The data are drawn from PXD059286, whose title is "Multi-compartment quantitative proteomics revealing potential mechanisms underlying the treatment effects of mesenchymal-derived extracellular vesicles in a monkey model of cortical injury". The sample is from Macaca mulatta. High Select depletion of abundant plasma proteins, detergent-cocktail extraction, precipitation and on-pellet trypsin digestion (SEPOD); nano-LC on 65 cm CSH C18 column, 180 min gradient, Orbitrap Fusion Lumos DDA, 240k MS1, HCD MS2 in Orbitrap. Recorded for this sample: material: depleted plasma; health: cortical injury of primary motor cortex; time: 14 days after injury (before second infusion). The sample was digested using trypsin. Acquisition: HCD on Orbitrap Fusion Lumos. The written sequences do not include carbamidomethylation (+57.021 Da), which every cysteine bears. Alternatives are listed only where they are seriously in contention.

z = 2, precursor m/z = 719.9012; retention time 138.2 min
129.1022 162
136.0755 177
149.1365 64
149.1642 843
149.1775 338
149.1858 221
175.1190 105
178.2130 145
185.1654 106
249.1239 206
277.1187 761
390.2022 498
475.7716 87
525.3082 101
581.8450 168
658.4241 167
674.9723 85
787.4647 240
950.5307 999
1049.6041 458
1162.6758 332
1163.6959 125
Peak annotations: 175.1190 = y1, 658.4241 = y5, 787.4647 = y6, 950.5307 = y7, 475.7716 = y7 2+, 1049.6041 = y8, 525.3082 = y8 2+, 1162.6758 = y9, 581.8450 = y9 2+, 277.1187 = b2, 390.2022 = b3, 249.1239 = a2, 136.0755 = imm Y
First choice: FELVYEELLKR (99%)
Monoisotopic mass: 1437.7868 Da | Explained intensity: 67% | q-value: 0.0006 | Observed mass: 1437.788 Da | Stretches of unproven order: F1-E2, E7-K10